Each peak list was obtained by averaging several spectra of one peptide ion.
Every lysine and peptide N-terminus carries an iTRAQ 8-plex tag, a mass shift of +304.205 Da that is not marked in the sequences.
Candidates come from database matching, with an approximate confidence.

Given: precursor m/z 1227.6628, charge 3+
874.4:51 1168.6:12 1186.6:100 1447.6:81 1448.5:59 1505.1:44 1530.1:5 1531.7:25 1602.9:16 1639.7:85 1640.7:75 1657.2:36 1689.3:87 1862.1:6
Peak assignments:
874.4 y8
1168.6 y11-NH3
1447.6 y26(2+)
1505.1 y27(2+)
1531.7 b13
1602.9 b14
1639.7 y30(2+)
Peptide: VVGIDLGTTNSAVAAM[+15.9949]EGGKPTIVTNAEGQR
Estimated confidence: 0.60

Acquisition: The sample was taken from Arabidopsis thaliana. Precursors were fragmented using CID. The fragment scans are low resolution (about ±0.5 m/z).